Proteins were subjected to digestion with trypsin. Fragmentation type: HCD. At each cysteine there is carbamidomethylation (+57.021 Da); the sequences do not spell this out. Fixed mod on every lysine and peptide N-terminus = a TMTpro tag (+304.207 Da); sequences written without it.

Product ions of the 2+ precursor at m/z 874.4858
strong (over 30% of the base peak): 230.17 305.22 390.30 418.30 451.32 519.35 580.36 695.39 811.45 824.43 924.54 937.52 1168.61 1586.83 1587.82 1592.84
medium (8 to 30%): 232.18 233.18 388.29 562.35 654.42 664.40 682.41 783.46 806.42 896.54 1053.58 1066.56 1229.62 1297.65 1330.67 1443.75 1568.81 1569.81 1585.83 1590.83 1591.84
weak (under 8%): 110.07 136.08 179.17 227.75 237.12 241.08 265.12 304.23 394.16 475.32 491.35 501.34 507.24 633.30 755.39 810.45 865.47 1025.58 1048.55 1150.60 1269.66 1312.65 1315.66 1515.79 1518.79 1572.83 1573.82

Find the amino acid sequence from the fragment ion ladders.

Precursor: m/z 874.4858; charge: 2+; neutral mass: 1746.957 Da.

Stepping through the y ions from the C-terminus, beginning from water plus a proton (19.018):
y1 451.32: +432.30 = K(+304.21)
y2 580.36: +129.04 = E
y3 695.39: +115.03 = D
y4 824.43: +129.04 = E
y5 937.52: +113.09 = L/I
y6 1066.56: +129.04 = E
y7 1229.62: +163.06 = Y
y8 1330.67: +101.05 = T
From the final y ion to the full peptide (MH+): 417.29 = L/I with the terminal +304.21

b series (read from the N-terminus; start 1.007, a proton):
b1 418.30: +417.29 = L/I with the terminal +304.21
b2 519.35: +101.05 = T
b3 682.41: +163.06 = Y
b4 811.45: +129.04 = E
b5 924.54: +113.09 = L/I
b6 1053.58: +129.04 = E
b7 1168.61: +115.03 = D
b8 1297.65: +129.04 = E
Spacing between the final b ion and MH+ minus water: 432.30 = K(+304.21)

The matched peptide is LTYEIEDEK, calculated mass 1746.954 Da. The ladders do not distinguish L from I.

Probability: 99%
Assignments:
b4	811.45
b1	418.30
y2	580.36
intact tag	305.22
b7	1168.61
y1	451.32
y4	824.43
y3	695.39
b5	924.54
a1	390.30
b2	519.35
y5	937.52
b3	682.41
b6	1053.58
y8	1330.67
y6	1066.56
y7	1229.62
b8	1297.65
a4	783.46
a3	654.42
b3-H2O	664.40
a5	896.54
y4-H2O	806.42
y2-H2O	562.35
b2-H2O	501.34
int(TYE)	394.16
imm(Y)	136.08
prec-H2O++	865.47
a6	1025.58
y6-H2O	1048.55
int(TY)	265.12
int(TY-CO)	237.12
a2	491.35
a8	1269.66
y8-H2O	1312.65
b7-H2O	1150.60
int(TYEI)	507.24